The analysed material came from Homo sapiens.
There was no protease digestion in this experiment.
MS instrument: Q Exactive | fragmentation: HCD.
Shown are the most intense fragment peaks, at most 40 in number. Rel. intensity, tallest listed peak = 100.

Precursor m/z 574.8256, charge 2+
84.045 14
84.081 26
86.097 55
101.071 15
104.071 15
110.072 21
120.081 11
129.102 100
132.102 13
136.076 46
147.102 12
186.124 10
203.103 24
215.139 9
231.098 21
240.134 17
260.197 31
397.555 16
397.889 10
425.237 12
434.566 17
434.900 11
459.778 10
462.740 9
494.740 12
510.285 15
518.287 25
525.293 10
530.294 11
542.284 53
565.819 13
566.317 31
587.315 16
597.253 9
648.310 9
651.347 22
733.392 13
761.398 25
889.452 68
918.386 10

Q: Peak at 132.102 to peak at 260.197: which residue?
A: The gap is 128.095, which matches lysine (K), residue mass 128.095.

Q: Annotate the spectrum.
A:
ion	m/z
y1+	132.102
y2+	260.197
y7++	459.778
b2+	231.098
b5+	648.310
b6+	761.398
b7+	889.452
a2+	203.103
precursor-H2O++	565.819
precursor-NH3++	566.317
imm. E-H2O	84.045
imm. K-NH3	84.081
imm. L/I	86.097
imm. Q	101.071
imm. F	120.081

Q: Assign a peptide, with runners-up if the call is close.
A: TEFRNIQKL
Match probability: 0.99

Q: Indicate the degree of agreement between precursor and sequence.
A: From the calculated m/z, 574.8248, an error of +1.5 ppm follows.

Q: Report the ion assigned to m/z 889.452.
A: The ion b7+ gives the peak at m/z 889.452; it corresponds to the first 7 residues (TEFRNIQ), charge 1+.

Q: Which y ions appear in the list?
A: y1, y2 and y7.

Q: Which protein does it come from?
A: Proliferation marker protein Ki-67 (MKI67, P46013), residues 879 to 887.